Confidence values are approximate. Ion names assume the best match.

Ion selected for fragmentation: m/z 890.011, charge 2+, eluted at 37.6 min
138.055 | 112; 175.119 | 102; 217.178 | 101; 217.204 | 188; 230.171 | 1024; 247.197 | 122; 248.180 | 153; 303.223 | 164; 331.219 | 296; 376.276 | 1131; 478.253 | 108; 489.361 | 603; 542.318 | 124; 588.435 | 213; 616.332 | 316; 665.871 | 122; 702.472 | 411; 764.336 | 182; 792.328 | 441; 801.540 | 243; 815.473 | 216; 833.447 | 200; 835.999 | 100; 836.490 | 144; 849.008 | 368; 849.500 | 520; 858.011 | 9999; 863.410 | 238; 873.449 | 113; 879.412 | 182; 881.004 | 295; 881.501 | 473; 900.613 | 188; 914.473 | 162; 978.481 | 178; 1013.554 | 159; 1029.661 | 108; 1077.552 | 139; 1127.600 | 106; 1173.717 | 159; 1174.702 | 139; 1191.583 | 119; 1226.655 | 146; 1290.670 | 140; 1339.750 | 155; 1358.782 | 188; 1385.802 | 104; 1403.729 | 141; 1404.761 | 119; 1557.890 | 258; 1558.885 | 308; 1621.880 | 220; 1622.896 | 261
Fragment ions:
  376.276 y1 +K[TMT6plex]
  489.361 y2 +L
  588.435 y3 +V
  702.472 y4 +N
  801.540 y5 +V
  900.613 y6 +V
  1029.661 y7 +E
  1173.717 y9 +GS
  331.219 b1 +[TMT6plex]-T
  478.253 b2 +M[Oxidation]
  879.412 b6
  978.481 b7 +V
  1077.552 b8 +V
  1191.583 b9 +N
  1290.670 b10 +V
  1403.729 b11 +L
  542.318 b3-CH4SO
  1013.554 b8-CH4SO
  1127.600 b9-CH4SO
  1226.655 b10-CH4SO
  1339.750 b11-CH4SO
  303.223 a1
  858.011 prec-CH4SO^2+
  881.004 prec-H2O^2+
  881.501 prec-NH3^2+
  230.171 intact tag
ID: [TMT6plex]-TM[Oxidation]QGSEVVNVLK[TMT6plex], 0.99
Molecular formula: C71[13C]8H137N17[15N]2O24S
Organism: Rattus norvegicus
Measured neutral mass: 1778.007 Da
Residues the ladder does not order: G4-S5

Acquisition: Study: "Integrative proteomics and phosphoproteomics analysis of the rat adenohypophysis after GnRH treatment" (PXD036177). Taxonomy: Rattus norvegicus. Sample details: material: adenohypophysis; multiplexed conditions: negative control and GnRH (gonadorelin) treated. The peptides result from digestion with trypsin. Which instrument and fragmentation? Q Exactive HF and HCD.